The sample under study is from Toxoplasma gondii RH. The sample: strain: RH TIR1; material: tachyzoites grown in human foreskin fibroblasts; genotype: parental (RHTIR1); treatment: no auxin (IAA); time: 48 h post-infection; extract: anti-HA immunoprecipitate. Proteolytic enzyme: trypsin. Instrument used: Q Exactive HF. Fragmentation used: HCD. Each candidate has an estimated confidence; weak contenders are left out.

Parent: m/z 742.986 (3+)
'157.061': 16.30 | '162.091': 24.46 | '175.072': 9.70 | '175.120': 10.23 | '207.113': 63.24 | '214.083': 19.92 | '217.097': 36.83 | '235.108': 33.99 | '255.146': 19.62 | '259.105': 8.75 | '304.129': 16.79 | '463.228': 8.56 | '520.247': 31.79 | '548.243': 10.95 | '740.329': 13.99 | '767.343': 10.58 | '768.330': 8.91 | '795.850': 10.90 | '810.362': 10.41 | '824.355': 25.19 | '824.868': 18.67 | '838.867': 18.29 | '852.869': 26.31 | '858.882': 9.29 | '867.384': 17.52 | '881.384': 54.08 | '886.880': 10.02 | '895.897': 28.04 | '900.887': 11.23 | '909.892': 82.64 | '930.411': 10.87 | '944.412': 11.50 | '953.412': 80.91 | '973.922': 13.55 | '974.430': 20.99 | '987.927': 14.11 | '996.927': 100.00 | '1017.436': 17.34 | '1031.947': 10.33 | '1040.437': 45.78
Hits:
- FSSSGGGGGGGRFSSS[Formyl]SGYGGGSSR (0.25)
- FSSSGGGGGGGRFSSSS[Formyl]GYGGGSSR (0.25)
- FSSSGGGGGGGRFSS[Formyl]SSGYGGGSSR (0.20)
- FSSSGGGGGGGRFS[Formyl]SSSGYGGGSSR (0.15)
Taxon: Homo sapiens
Observed mass: 2225.936 Da
Peak identities, taking the likeliest candidate:
| m/z | ion |
|---|---|
| 157.061 | int. SS-18 |
| 175.072 | int. SS |
| 175.120 | y1 |
| 207.113 | a2 |
| 217.097 | b2-18 |
| 235.108 | b2 |
| 259.105 | int. SGGG |
| 304.129 | b3-18 |
| 463.228 | y5 |
| 520.247 | y6 |
| 740.329 | y8 |
| 767.343 | y16(2+) |
| 795.850 | y17(2+) |
| 824.355 | y18(2+) |
| 852.869 | y19(2+) |
| 881.384 | y20(2+) |
| 900.887 | y21-18(2+) |
| 909.892 | y21(2+) |
| 944.412 | y22-18(2+) |
| 953.412 | y22(2+) |
| 987.927 | y23-18(2+) |
| 996.927 | y23(2+) |
| 1040.437 | y24(2+) |